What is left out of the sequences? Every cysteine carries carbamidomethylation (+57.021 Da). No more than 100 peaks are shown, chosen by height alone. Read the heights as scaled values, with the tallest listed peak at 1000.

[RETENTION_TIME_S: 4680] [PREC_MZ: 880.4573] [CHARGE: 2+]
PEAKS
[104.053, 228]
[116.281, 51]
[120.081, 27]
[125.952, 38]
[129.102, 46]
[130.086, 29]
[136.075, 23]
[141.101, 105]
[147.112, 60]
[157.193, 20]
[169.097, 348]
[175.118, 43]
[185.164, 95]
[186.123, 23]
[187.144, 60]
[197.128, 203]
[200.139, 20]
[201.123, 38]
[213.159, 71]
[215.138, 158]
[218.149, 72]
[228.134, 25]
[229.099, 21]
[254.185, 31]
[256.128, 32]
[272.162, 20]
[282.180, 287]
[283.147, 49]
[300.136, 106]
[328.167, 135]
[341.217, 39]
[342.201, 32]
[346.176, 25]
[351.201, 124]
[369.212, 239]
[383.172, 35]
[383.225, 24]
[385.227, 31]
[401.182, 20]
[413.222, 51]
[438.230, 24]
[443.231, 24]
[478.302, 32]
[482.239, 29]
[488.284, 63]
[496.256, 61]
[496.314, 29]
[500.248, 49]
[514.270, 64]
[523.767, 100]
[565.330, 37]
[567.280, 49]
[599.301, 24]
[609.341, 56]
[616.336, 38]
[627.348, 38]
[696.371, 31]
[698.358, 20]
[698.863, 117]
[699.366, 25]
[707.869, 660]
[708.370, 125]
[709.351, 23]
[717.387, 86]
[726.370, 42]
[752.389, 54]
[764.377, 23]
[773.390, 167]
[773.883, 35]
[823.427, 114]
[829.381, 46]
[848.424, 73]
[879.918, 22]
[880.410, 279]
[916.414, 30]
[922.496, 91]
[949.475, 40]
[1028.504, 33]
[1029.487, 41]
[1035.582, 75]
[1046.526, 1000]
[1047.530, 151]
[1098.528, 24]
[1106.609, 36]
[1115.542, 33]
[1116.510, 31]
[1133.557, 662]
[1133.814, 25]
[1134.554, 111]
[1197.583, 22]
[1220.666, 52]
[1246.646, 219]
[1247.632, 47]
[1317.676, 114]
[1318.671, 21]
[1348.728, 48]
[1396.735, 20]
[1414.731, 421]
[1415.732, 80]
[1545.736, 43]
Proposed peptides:
1. ITMPALSPTMTQGNVAK	confident
Modified residues: none
Formula: C75H130N20O24S2
Matched intensity: 76%
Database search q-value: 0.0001
Order taken from the database: I1-T2, G13-V15
What each peak is: 104.053 is imm. M | 129.102 is y1-H2O | 130.086 is y1-NH3 | 141.101 is internal-PA-CO | 147.112 is y1 | 169.097 is internal-PA | 187.144 is a2 | 197.128 is b2-H2O | 200.139 is y2-H2O | 201.123 is y2-NH3 | 215.138 is b2 | 218.149 is y2 | 229.099 is internal-MP | 272.162 is internal-ALS | 282.180 is internal-PAL | 300.136 is internal-MPA | 328.167 is b3-H2O | 346.176 is b3 | 369.212 is internal-PALS | 401.182 is internal-TMPA | 413.222 is internal-MPAL | 443.231 is b4 | 488.284 is y5 | 496.256 is b5-H2O | 514.270 is b5 | 523.767 is y10++ | 567.280 is y11++ | 609.341 is b6-H2O | 616.336 is y6 | 627.348 is b6 | 696.371 is b7-H2O | 698.863 is y14-H2O++ | 699.366 is y14-H2O++ M+1 | 707.869 is y14++ | 708.370 is y14++ M+1 | 717.387 is y7 | 764.377 is y15-H2O++ | 773.390 is y15++ | 848.424 is y8 | 949.475 is y9 | 1028.504 is y10-H2O | 1029.487 is y10-NH3 | 1046.526 is y10 | 1047.530 is y10 M+1 | 1115.542 is y11-H2O | 1133.557 is y11 | 1134.554 is y11 M+1 | 1246.646 is y12 | 1317.676 is y13 | 1318.671 is y13 M+1 | 1396.735 is y14-H2O | 1414.731 is y14 | 1415.732 is y14 M+1
Likely interfering peptide: VIEAGANALVAGSAVYGAK, charge 2, m/z 880.98; its peaks: 213.159 is b2 | 342.201 is b3 | 438.230 is y4 | 752.389 is y8 | 823.427 is y9 | 922.496 is y10 | 1035.582 is y11 | 1220.666 is y13

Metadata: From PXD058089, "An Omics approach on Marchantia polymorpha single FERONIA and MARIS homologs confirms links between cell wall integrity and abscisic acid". The sample was obtained from Marchantia polymorpha. Sample conditions: run type: fraction series; material: thallus with rhizoids; pooled conditions: Tak-1, Tak-2, Mpfer-1, Mpmri-1; extract: strong cation exchange fractionation; fraction: SCX fraction 5. Cleaved with trypsin. How were the spectra acquired? On Q Exactive Plus, using HCD.